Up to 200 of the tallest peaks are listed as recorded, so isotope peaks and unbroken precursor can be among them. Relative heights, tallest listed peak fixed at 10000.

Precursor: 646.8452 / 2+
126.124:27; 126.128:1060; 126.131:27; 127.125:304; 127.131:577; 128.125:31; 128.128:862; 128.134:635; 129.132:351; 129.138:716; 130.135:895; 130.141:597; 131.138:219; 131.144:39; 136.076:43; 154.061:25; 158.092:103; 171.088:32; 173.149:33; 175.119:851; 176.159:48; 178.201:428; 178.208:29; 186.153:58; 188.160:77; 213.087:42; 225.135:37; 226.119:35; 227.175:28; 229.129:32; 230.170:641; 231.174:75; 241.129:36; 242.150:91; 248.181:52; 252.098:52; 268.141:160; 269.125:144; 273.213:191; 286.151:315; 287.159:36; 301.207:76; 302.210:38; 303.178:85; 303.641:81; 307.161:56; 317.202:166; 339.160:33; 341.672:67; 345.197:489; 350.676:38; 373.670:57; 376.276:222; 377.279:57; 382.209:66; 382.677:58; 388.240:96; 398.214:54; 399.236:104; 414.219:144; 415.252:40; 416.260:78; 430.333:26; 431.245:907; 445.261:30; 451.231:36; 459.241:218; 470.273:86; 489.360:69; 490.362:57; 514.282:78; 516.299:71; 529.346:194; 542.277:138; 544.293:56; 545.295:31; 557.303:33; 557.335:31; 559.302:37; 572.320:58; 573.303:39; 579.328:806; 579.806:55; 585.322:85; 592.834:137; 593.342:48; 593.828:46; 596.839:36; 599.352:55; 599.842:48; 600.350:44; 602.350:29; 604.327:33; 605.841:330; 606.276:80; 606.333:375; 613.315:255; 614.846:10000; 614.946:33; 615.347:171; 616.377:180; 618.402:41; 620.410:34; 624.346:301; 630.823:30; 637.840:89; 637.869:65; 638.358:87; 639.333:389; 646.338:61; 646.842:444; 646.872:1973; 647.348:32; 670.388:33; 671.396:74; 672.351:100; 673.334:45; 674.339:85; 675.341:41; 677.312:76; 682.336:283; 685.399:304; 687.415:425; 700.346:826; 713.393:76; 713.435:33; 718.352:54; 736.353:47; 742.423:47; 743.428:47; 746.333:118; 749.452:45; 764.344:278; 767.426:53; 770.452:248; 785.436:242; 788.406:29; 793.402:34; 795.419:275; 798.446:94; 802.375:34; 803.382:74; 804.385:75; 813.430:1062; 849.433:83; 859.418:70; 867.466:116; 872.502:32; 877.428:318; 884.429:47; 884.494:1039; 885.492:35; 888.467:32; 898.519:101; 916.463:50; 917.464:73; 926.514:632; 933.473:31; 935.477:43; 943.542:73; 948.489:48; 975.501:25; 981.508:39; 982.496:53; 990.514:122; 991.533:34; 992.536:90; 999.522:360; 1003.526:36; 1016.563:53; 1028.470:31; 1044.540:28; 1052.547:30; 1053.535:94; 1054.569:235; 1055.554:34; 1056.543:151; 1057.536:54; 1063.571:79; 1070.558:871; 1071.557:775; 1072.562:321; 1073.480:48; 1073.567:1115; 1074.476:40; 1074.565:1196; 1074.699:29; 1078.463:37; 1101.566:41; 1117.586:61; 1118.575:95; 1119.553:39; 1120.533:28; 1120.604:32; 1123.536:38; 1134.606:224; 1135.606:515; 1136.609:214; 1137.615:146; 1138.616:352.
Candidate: (tmt)-DNM(ox)ASLIQR
Match probability: 99%
Mods: a TMT 6/10/11-plex tag on the N-terminus and oxidation on M3
Chemical formula: C50[13C]4H94N15[15N]O18S
Intensity explained: 60%
Bond coverage: 8 of 8
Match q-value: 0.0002
Organism: Mus musculus
Measured neutral mass: 1291.676 Da
Fragment assignments:
  126.124 reporter
  126.128 reporter
  126.131 reporter
  127.125 reporter
  127.131 reporter
  128.125 reporter
  128.128 reporter
  128.134 reporter
  129.132 reporter
  129.138 reporter
  130.135 reporter
  130.141 reporter
  131.138 reporter
  131.144 reporter
  158.092 y1-NH3+
  175.119 y1+
  230.170 intact tag
  231.174 intact tag iso1
  286.151 y2-NH3+
  303.178 y2+
  317.202 a1+
  345.197 b1+
  399.236 y3-NH3+
  416.260 y3+
  431.245 a2+
  459.241 b2+
  529.346 y4+
  542.277 b3-CH4SO+
  599.352 y5-NH3+
  606.276 b3+
  613.315 b4-CH4SO+
  614.846 p-CH4SO++
  615.347 p-CH4SO++ iso1
  616.377 y5+
  637.840 p-H2O++
  646.842 p++
  647.348 p++ iso1
  670.388 y6-NH3+
  677.312 b4+
  687.415 y6+
  700.346 b5-CH4SO+
  736.353 a5+
  746.333 b5-H2O+
  764.344 b5+
  770.452 y7-CH4SO+
  813.430 b6-CH4SO+
  849.433 a6+
  859.418 b6-H2O+
  877.428 b6+
  884.494 y8-CH4SO+
  885.492 y8-CH4SO+ iso1
  926.514 b7-CH4SO+
  948.489 y8+
  990.514 b7+
  1054.569 b8-CH4SO+
  1118.575 b8+

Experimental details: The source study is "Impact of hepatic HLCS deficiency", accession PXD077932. The sample was sourced from Mus musculus. Digest: trypsin. Measured on Orbitrap Fusion Lumos (HCD).